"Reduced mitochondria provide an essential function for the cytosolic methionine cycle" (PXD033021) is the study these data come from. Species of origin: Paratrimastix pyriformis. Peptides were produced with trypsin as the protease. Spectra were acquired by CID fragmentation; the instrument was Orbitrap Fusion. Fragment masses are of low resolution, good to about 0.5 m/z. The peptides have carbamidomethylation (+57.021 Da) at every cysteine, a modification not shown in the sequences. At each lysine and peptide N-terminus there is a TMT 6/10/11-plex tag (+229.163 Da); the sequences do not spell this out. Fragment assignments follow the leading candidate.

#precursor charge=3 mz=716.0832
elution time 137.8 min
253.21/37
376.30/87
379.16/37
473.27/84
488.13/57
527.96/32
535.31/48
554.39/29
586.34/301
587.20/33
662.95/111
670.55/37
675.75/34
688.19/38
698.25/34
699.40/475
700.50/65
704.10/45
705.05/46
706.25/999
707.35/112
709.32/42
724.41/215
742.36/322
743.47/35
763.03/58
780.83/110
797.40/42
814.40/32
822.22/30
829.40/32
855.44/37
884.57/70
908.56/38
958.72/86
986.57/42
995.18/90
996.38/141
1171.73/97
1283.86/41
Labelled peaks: 376.30: y1 +K; 586.34: y3 +PI; 699.40: y4 +I; 814.40: y5 +D; 1171.73: y8 +PLF; 908.56: y13(2+); 706.25: b4; 488.13: b6(2+) +LR; 724.41: b10(2+); 780.83: b11(2+) +I; 829.40: b12(2+) +P; 797.40: y5-17; 688.19: b4-18; 587.20: y3 isotope; 700.50: y4 isotope; 707.35: b4 isotope
Match: TMEDLRPLFDIPIK
Conf.: 99%
Other possibilities: -
PTMs: only the fixed ones | Formula: C93[13C]8H166N20[15N]2O26S | Calculated monoisotopic mass: 2145.2273 Da | Share of listed intensity explained: 64% | Bonds covered: 8 of 13 | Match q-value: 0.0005 | Neutral mass: 2145.228 Da